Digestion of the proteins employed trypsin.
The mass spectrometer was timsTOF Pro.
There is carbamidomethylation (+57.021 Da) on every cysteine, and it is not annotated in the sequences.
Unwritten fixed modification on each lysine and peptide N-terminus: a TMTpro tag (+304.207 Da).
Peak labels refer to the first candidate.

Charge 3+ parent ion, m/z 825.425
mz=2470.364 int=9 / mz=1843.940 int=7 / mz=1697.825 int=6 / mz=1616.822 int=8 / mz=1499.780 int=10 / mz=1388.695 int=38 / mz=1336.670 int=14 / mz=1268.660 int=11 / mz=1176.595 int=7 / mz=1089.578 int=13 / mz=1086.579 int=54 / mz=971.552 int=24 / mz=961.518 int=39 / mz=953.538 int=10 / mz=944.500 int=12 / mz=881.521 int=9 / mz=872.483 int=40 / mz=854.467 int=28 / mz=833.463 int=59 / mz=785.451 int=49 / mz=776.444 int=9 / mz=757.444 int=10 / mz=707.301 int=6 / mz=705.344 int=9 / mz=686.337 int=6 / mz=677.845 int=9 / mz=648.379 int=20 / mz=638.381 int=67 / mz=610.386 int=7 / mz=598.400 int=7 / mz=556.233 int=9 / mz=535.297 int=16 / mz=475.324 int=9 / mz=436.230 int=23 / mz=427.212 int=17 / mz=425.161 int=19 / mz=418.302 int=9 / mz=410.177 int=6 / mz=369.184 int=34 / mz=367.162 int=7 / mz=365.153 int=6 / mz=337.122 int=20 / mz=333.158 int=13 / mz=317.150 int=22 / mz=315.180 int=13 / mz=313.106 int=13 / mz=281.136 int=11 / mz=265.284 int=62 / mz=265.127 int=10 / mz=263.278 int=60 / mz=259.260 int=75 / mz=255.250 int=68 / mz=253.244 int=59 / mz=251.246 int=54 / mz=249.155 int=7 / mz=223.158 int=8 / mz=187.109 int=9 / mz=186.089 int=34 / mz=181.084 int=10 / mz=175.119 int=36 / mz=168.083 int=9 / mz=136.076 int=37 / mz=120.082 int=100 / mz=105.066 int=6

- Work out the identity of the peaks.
  y1+ 175.119, y3+ 436.230, y4+ 535.297, y5+ 648.379, y6+ 776.444, y7+ 833.463, y8+ 961.518, y9+ 1089.578, y10+ 1176.595, y12+ 1388.695, b1+ 418.302, b2+ 475.324, b3+ 638.381, b4+ 785.451, b5+ 872.483, b6+ 971.552, b7+ 1086.579, y8-NH3+ 944.500, y12-NH3++ 686.337, b5-H2O+ 854.467, b6-H2O+ 953.538, a3+ 610.386, internal-QG 186.089, internal-SV 187.109, internal-PDSQQ 556.233, immonium F 120.082, immonium Y 136.076

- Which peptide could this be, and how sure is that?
  LGYFSVDPDSQQGQLVFNR (confident)

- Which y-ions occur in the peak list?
  y1, y3, y4, y5, y6, y7, y8, y9, y10 and y12.

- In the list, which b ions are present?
  b1, b2, b3, b4, b5, b6 and b7.